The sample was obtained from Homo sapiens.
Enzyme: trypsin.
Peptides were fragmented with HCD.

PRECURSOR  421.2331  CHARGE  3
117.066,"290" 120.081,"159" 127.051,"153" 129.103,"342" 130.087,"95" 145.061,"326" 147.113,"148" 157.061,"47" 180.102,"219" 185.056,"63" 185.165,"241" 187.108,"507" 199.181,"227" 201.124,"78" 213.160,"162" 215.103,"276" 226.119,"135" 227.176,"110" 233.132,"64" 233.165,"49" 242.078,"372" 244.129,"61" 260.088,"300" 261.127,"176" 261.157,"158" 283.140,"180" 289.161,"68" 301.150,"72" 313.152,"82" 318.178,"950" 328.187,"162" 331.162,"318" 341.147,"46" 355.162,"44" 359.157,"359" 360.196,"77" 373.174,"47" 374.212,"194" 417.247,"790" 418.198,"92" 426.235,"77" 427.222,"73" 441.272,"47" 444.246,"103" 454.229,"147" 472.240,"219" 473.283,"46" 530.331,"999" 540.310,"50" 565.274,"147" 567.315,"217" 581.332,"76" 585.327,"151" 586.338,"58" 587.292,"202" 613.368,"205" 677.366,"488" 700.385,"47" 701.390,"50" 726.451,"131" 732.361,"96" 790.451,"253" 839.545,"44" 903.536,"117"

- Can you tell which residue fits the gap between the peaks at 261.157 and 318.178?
  Observed difference: 57.021. Matching residue: glycine (G). Residue mass: 57.021.

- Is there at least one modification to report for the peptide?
  Yes, it bears oxidation on M7.

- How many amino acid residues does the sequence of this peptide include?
  Residue count: 12.

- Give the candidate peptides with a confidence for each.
  GSDVIIM[Oxidation]LVGNK (confidence 99%)

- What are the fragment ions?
  117.066: a2
127.051: b2-H2O
129.103: y1-H2O
130.087: y1-NH3
145.061: b2
147.113: y1
185.165: int(VI-CO)
187.108: int(DV-CO)
199.181: int(II-CO)
213.160: int(VI)
215.103: int(DV)
227.176: int(II)
233.132: int(IM[Oxidation]-CO)
242.078: b3-H2O
244.129: y2-NH3
260.088: b3
261.127: int(IM[Oxidation])
261.157: y2
301.150: y3-NH3
318.178: y3
328.187: int(DVI)
331.162: a4
341.147: b4-H2O
359.157: b4
360.196: int(M[Oxidation]LV)
374.212: int(IIM[Oxidation])
417.247: y4
441.272: int(DVII)
444.246: a5
454.229: b5-H2O
472.240: b5
473.283: int(VIIM[Oxidation])
530.331: y5
567.315: b6-H2O
585.327: b6
613.368: y6-CH4SO
677.366: y6
726.451: y7-CH4SO
732.361: b7
790.451: y7
903.536: y8

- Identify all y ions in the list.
  y1, y2, y3, y4, y5, y6, y7 and y8.

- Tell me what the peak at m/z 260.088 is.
  The peak at m/z 260.088 is assigned to b3, which represents the first 3 residues (GSD), charge 1+.

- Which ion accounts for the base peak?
  What appears at m/z 530.331 is y5, namely the last 5 residues (LVGNK), charge 1+.

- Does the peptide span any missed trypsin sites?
  Count: 0.